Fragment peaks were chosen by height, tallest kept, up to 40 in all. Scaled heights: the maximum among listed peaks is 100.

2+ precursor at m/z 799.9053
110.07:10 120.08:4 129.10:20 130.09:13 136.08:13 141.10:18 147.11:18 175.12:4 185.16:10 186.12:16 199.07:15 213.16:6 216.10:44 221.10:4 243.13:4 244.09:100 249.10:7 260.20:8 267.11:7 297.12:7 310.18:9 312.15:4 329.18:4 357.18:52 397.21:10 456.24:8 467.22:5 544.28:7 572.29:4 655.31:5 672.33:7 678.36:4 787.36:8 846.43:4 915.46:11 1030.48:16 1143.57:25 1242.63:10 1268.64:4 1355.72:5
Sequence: [Carbamidomethyl]-GELVLDKDQFSYK [70%]; else another sequence or form [30%]
Neutral mass: 1597.796 Da
Ion assignments:
110.07 10 ?
120.08 4 imm F
129.10 20 y1-H2O
130.09 13 y1-NH3
136.08 13 imm Y
141.10 18 ?
147.11 18 y1
175.12 4 ?
185.16 10 int. LV-CO
186.12 16 ?
199.07 15 ?
213.16 6 int. LV
216.10 44 a2
221.10 4 ?
243.13 4 int. EL
244.09 100 b2
249.10 7 ?
260.20 8 ?
267.11 7 ?
297.12 7 ?
310.18 9 y2
312.15 4 ?
329.18 4 a3
357.18 52 b3
397.21 10 y3
456.24 8 b4
467.22 5 ?
544.28 7 y4
572.29 4 y9(2+)
655.31 5 y5-NH3
672.33 7 y5
678.36 4 y11(2+)
787.36 8 y6
846.43 4 ?
915.46 11 y7
1030.48 16 y8
1143.57 25 y9
1242.63 10 y10
1268.64 4 ?
1355.72 5 y11

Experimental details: The biological material was derived from Escherichia coli. Digest: trypsin. For these measurements the instrument was Q Exactive and fragmentation was done by HCD.